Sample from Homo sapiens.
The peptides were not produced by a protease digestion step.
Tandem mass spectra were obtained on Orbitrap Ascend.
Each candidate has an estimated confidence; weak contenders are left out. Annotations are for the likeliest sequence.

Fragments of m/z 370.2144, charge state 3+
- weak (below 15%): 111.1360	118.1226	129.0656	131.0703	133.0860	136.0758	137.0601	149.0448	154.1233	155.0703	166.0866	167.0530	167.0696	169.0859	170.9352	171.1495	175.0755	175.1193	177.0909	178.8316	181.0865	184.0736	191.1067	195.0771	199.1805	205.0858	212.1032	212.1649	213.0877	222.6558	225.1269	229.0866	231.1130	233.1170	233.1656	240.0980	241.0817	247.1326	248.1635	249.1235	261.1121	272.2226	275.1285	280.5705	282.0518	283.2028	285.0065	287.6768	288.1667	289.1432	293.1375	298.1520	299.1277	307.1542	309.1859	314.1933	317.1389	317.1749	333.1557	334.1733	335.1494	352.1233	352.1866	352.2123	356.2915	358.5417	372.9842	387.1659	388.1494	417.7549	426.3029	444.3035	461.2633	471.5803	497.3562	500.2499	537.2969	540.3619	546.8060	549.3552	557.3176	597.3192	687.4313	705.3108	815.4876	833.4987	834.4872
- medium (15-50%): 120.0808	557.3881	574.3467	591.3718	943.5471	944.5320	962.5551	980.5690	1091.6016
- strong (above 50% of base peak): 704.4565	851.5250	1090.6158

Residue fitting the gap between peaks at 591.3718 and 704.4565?
The residue matching the gap of 113.0847 is leucine or isoleucine (L/I), residue mass 113.0841.

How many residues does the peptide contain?
8 residues long.

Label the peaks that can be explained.
166.0866 -> y1, 591.3718 -> y4, 704.4565 -> y5, 851.5250 -> y6, 980.5690 -> y7, 943.5471 -> b7, 461.2633 -> y3-NH3, 574.3467 -> y4-NH3, 287.6768 -> y4-NH3²⁺, 687.4313 -> y5-NH3, 417.7549 -> y6-NH3²⁺, 962.5551 -> y7-H2O, 240.0980 -> b2-H2O, 241.0817 -> b2-NH3, 387.1659 -> b3-H2O, 388.1494 -> b3-NH3, 500.2499 -> b4-H2O, 120.0808 -> imm(F)

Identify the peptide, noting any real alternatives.
- QEFLLRRF | 99%

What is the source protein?
Neutral alpha-glucosidase AB (GANAB, Q14697), residues 858 to 865.

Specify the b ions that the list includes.
b7.